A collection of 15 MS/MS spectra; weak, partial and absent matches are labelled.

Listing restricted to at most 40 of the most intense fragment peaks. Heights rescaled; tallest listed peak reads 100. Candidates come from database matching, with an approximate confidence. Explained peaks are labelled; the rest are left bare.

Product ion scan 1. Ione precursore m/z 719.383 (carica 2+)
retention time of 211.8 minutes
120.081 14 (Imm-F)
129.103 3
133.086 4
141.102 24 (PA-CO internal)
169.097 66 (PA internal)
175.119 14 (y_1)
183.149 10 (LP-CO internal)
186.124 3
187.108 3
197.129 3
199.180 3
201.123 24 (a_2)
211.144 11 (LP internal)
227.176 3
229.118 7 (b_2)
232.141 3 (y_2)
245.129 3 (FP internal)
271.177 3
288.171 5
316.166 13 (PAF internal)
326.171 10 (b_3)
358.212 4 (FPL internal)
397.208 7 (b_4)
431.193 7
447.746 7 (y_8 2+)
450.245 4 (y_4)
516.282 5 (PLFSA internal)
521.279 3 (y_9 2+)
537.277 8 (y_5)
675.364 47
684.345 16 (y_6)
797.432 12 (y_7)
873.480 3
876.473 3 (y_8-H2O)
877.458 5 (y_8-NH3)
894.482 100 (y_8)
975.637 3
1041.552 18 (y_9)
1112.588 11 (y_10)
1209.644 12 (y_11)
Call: DLPAFPLFSAFGR, 99%
From protein: Choline transporter-like protein 2 (SLC44A2, Q8IWA5) | Protein positions: 484-496 | Observed mass: 1436.751 Da | Order not fixed by the main ion series: D1-L2, A10-F11

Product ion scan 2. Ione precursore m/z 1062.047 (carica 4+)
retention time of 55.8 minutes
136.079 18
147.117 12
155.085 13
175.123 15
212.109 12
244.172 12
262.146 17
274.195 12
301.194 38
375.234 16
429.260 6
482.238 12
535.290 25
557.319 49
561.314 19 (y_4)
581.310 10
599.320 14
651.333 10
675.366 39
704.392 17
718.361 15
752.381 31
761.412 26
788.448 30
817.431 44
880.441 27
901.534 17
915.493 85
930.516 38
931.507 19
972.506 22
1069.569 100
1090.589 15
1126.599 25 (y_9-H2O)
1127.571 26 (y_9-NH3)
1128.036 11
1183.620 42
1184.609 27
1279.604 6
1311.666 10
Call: (+43.01)-MKATVEDEKLQGKINDEDKQKILDKC(+57.02)NEIINWLDK, 60% / something else, 40%
Observed mass: 4244.159 Da

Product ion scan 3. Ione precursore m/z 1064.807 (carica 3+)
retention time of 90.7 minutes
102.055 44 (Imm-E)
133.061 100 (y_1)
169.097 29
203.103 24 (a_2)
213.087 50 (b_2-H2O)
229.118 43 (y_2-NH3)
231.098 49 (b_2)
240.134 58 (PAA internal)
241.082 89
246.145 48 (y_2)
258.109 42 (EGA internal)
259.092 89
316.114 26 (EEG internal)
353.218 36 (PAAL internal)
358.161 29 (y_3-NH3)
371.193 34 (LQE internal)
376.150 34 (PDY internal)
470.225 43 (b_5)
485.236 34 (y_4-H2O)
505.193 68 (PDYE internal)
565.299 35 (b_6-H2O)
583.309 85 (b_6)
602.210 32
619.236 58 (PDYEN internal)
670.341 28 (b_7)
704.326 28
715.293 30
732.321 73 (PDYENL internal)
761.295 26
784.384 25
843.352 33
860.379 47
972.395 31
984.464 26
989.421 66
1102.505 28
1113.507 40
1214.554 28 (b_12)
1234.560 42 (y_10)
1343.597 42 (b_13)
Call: TEPAALSSQEAEEVEEEGAPDYENLQELN picked at isotope +1, 90%
From protein: Linker for activation of T-cells family member 1 (LAT, O43561) | Protein positions: 234-262 | Observed mass: 3191.399 Da (M+1 peak) | Order not fixed by the main ion series: T1-E2, P3-A5, S8-E12, V14-A19, P20-E27

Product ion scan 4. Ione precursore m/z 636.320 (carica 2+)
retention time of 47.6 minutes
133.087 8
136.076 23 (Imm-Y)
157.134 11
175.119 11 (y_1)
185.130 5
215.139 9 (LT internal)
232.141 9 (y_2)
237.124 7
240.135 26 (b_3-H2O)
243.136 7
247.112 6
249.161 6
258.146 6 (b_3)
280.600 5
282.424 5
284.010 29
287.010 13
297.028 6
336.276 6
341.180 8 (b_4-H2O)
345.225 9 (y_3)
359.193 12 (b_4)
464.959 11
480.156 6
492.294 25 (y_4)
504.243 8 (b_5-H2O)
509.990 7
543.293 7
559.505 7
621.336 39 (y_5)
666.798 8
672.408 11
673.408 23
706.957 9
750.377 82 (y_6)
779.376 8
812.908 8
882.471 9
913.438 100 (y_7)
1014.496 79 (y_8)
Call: GSLTYEEFLGR, 99%
From protein: RING finger protein 141 (RNF141, Q8WVD5) | Protein positions: 31-41 | Observed mass: 1270.625 Da | Order not fixed by the main ion series: G1-L3

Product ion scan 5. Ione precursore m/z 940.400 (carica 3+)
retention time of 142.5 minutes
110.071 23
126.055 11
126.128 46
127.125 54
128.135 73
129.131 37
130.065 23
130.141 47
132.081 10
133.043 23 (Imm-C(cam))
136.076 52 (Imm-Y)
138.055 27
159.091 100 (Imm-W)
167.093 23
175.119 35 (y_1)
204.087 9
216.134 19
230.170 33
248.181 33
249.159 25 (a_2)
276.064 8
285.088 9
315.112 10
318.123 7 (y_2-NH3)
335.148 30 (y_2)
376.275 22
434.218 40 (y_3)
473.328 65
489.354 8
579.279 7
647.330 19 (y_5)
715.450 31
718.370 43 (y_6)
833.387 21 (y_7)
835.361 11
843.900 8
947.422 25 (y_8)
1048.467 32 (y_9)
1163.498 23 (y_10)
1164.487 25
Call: LYQGSWGTVC(+57.02)DDSWDTNDANVVC(+57.02)R picked at isotope +1, 90%
From protein: Scavenger receptor cysteine-rich domain-containing protein DMBT1 (DMBT1, Q9UGM3) | Protein positions: 1009-1032 | Observed mass: 2818.178 Da (M+1 peak) | Order not fixed by the main ion series: L1-W14, N20-V21

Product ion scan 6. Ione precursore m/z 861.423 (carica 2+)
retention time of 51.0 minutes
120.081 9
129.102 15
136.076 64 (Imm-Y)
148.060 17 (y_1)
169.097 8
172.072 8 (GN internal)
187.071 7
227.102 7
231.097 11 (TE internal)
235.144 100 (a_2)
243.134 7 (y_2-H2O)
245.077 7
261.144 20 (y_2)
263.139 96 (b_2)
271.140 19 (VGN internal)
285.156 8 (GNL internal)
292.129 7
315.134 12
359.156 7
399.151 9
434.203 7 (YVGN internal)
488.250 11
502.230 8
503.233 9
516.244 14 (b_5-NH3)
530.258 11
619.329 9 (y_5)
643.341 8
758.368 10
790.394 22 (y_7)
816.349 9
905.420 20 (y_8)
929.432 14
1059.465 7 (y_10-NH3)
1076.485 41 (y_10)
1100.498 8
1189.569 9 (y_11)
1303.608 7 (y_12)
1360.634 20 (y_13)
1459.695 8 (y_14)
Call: VYVGNLGNN(+0.98)GNKTELE, 98%
From protein: Serine/arginine-rich splicing factor 3 (SRSF3, P84103) | Protein positions: 12-27 | Observed mass: 1720.831 Da | Order not fixed by the main ion series: V1-Y2, G7-N8, G10-N11, K12-E14

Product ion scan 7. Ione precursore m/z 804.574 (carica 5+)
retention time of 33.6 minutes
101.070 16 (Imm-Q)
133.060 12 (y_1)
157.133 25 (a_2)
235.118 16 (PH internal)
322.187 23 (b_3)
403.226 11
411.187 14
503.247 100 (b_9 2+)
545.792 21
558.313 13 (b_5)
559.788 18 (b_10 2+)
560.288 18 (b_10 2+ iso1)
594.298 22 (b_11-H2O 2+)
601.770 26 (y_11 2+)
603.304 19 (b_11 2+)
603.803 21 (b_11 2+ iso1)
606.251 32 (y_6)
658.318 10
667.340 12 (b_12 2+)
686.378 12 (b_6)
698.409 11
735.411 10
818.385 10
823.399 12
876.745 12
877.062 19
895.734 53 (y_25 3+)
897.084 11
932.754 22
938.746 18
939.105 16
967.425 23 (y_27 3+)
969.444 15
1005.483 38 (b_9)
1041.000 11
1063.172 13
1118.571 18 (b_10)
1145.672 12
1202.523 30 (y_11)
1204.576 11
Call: AIHVHQFGDLSQGC(+57.02)ESTGPHYNPLAVPHPQHPGDFGN picked at isotope +1, 80% / AIHVHQFGDLSQGC(+57.02)ESTGPHYN(+0.98)PLAVPHPQHPGDFGN, 5% / something else, 15%
From protein: Extracellular superoxide dismutase [Cu-Zn] (SOD3, P08294) | Protein positions: 112-148 | Observed mass: 4017.834 Da (M+1 peak)

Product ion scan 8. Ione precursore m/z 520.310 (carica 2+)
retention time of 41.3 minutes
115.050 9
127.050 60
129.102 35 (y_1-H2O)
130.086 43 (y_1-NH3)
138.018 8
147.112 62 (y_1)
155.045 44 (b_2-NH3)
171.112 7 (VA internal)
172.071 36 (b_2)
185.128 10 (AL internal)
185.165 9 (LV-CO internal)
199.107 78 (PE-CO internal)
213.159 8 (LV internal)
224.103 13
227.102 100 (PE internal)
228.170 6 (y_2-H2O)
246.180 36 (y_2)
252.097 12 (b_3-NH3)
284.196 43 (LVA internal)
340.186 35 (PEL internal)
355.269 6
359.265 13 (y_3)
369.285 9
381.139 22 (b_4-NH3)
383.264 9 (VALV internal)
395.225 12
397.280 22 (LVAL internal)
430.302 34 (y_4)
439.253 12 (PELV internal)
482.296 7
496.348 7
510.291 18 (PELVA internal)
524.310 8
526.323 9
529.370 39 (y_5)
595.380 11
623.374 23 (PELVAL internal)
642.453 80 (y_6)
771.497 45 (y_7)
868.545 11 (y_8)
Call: GNPELVALVK, 99%
From protein: Geranylgeranyl pyrophosphate synthase (GGPS1, O95749) | Protein positions: 280-289 | Observed mass: 1038.605 Da | Order not fixed by the main ion series: G1-N2

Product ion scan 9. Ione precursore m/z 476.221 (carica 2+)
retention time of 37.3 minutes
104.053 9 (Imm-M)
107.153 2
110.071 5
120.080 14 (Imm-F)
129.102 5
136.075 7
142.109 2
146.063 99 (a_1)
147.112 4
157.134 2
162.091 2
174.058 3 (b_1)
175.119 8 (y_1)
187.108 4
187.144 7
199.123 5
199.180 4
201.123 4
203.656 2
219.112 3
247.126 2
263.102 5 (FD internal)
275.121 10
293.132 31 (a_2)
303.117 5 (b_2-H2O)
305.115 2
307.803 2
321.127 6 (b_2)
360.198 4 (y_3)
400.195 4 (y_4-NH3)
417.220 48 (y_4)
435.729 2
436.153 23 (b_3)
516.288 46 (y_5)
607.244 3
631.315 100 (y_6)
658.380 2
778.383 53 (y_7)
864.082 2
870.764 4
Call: (+42.01)-MFDVGGQR, 99%
Observed mass: 950.427 Da | Order not fixed by the main ion series: G6-Q7

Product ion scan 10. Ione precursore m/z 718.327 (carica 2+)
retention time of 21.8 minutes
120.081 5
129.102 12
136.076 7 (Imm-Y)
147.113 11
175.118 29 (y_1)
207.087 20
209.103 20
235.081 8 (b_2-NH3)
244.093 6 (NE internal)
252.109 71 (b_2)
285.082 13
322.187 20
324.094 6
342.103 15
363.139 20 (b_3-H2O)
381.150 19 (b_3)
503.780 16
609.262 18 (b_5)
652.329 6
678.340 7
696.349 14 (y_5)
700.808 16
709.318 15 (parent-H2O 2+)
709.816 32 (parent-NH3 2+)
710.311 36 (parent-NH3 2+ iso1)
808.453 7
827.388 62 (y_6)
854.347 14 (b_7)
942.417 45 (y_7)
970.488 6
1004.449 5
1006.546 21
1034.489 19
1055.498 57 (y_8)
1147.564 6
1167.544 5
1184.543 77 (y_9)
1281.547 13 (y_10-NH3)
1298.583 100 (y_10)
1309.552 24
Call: HNELDMNLYMR, 99%
From protein: Lysine--tRNA ligase (KARS1, Q15046) | Protein positions: 287-297 | Observed mass: 1434.639 Da | Order not fixed by the main ion series: L8-M10

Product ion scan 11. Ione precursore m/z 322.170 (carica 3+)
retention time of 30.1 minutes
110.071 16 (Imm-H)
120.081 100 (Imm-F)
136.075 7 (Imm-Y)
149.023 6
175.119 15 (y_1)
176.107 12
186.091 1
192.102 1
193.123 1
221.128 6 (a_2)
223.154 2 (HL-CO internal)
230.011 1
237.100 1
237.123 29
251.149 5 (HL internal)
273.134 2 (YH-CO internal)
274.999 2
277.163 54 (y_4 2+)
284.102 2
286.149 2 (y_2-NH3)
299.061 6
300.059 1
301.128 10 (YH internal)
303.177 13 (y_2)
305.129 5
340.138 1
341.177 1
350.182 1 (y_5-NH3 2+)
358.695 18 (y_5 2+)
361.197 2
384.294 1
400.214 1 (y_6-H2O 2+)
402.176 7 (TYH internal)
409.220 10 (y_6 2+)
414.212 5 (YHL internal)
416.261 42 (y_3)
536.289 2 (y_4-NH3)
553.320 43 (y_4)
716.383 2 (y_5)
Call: FTYHLQR, 99%
From protein: Polyprenol dehydrogenase (DHRSX, Q8N5I4) | Protein positions: 218-224 | Observed mass: 963.488 Da | Order not fixed by the main ion series: none

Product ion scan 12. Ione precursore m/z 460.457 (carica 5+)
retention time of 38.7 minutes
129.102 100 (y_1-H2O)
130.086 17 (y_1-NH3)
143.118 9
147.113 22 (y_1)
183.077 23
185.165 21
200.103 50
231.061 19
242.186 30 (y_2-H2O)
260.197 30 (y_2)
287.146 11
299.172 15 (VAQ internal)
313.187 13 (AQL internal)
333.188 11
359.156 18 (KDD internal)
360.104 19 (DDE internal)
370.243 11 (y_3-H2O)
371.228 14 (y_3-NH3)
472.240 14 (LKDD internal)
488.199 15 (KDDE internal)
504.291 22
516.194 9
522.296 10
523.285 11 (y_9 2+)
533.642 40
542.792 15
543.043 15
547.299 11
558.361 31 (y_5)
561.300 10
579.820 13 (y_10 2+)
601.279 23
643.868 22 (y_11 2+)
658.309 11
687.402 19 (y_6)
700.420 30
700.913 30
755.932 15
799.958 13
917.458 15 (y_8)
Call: (+43.01)-RGLTSVINQKLKDDEVAQLK, 90%
From protein: L-lactate dehydrogenase B chain (LDHB, P07195) | Protein positions: 299-318 | Observed mass: 2297.249 Da | Order not fixed by the main ion series: R1-Q9, V16-Q18

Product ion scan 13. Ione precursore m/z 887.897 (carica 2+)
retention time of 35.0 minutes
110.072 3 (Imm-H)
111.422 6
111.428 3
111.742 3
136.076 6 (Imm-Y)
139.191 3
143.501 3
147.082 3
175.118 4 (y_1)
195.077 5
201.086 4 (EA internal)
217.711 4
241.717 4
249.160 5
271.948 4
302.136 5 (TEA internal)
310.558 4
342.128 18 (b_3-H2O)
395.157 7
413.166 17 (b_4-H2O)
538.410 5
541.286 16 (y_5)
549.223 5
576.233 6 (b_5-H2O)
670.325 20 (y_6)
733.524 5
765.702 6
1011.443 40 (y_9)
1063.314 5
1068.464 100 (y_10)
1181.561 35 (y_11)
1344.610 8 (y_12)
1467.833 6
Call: ETEAYLGPEDEAAHSR, 90%
From protein: DNA-3-methyladenine glycosylase (MPG, P29372) | Protein positions: 123-138 | Observed mass: 1773.779 Da | Order not fixed by the main ion series: E1-A4, P8-D10, A12-S15

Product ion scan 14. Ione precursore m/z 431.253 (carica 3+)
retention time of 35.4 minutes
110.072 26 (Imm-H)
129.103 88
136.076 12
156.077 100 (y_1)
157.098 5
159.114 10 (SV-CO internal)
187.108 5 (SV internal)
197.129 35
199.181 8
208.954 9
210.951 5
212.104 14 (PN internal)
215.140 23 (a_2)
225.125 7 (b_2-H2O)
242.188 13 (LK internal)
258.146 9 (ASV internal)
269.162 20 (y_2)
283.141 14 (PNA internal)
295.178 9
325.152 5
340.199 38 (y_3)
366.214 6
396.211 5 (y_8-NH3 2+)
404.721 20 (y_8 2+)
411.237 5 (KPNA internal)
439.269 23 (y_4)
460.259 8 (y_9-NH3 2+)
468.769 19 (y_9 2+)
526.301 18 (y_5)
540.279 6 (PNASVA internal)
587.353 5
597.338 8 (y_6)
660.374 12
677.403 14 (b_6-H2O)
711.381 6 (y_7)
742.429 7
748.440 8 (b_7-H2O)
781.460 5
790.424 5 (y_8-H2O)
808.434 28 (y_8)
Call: ELLKPNASVALH, 99%
From protein: 26S proteasome regulatory subunit 6B (PSMC4, P43686) | Protein positions: 122-133 | Observed mass: 1290.737 Da | Order not fixed by the main ion series: E1-L3

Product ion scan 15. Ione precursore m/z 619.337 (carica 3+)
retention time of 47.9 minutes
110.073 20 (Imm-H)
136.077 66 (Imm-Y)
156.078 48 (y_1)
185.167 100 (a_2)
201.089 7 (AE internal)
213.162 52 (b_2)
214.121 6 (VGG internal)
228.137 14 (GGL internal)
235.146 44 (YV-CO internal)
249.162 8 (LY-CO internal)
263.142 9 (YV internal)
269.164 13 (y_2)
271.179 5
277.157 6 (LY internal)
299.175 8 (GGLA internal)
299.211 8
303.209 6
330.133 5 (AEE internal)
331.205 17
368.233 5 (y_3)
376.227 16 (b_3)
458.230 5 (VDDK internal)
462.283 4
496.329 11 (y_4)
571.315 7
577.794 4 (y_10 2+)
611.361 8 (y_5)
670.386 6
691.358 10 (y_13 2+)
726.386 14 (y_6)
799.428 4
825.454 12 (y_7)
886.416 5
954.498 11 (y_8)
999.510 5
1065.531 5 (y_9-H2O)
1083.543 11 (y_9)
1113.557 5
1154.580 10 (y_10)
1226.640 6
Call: VLYVGGLAEEVDDKVLH, 99%
From protein: Peptidyl-prolyl cis-trans isomerase E (PPIE, Q9UNP9) | Protein positions: 7-23 | Observed mass: 1854.989 Da | Order not fixed by the main ion series: V1-L2, G5-L7

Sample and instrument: The biological source of the sample is Homo sapiens. Fragmentation was done with HCD.